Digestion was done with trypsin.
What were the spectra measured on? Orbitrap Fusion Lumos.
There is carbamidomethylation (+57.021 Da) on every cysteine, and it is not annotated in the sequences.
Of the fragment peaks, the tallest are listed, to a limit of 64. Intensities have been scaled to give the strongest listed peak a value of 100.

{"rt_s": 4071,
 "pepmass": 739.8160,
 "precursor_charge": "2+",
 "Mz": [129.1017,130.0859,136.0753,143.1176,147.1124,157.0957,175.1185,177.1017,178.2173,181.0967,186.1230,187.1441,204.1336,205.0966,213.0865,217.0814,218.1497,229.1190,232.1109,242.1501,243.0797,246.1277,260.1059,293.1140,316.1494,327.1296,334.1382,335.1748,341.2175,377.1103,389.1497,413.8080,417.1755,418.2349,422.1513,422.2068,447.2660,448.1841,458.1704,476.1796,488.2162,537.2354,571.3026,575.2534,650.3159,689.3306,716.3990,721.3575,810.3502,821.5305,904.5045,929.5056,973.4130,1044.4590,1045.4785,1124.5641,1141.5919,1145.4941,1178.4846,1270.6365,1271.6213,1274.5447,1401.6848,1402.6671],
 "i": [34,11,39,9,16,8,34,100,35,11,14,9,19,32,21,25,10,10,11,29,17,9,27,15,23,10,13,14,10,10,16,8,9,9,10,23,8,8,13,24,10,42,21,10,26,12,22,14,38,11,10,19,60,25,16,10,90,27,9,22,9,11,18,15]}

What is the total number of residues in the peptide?
Residue count: 13.

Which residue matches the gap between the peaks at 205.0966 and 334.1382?
The distance between the peaks is 129.0416, which fits the residue mass of glutamate (E), 129.0426.

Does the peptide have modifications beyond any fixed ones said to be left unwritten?
No reportable modification.

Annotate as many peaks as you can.
147.1124: y1 +K
204.1336: y2 +G
335.1748: y3 +M
422.2068: y4 +S
537.2354: y5 +D
650.3159: y6 +I
810.3502: y7 +C
973.4130: y8 +Y
1044.4590: y9 +A
1145.4941: y10 +T
1274.5447: y11 +E
205.0966: b2 +GF
334.1382: b3 +E
129.1017: y1-18
130.0859: y1-17
186.1230: y2-18
417.1755: b4-18
488.2162: b5-18
177.1017: a2
316.1494: internal IDS
389.1497: internal CID
136.0753: Imm-Y

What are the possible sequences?
GFETAYCIDSMGK
Estimated confidence: 99%
Likely interfering peptide: VCSEVLQMEPDNVNALKDR (3+), giving y1 175.1185, b2 260.1059, b4 476.1796, b5 575.2534, y10 1141.5919, y11 1270.6365, y12 1401.6848